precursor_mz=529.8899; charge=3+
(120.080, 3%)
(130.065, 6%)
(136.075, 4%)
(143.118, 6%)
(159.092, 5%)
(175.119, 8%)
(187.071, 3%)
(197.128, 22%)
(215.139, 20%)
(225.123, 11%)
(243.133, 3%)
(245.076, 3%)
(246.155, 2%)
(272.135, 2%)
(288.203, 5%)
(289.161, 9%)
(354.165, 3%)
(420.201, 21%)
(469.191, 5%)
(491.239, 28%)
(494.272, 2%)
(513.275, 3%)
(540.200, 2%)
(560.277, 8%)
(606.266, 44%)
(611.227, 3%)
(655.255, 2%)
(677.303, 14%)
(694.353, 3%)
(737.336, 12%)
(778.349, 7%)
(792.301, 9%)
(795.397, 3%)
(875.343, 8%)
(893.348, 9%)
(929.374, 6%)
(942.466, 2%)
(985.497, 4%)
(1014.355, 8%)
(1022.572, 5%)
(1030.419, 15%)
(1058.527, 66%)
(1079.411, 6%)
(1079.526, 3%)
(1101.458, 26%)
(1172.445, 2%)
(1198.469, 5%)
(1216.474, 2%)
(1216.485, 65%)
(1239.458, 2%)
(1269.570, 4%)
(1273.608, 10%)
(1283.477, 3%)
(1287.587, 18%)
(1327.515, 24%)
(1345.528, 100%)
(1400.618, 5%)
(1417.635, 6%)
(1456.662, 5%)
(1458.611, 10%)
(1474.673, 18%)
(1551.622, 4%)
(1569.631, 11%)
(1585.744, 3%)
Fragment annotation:
175.119 y1
420.201 y3
1198.469 y11
491.239 b5
354.165 b7++
1079.411 y10-H2O
540.200 y10-H2O++
560.277 b6-H2O
Top hit: KSSSTSESGDSDNMR
Probability: 0.85
Other possibilities: none close
Mods: none | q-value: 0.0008 | Protein's organism: Homo sapiens | Neutral mass: 1586.648 Da | Order not shown by the fragments: K1-S4, S6-E7, S8-D12, N13-M14

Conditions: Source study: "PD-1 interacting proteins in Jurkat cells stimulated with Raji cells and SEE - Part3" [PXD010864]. The sample was obtained from Homo sapiens. The proteins were cleaved with trypsin. The data come from Orbitrap Fusion Lumos. The peak lists were processed by MaxQuant, which moves fragments of known charge to their 1+ m/z.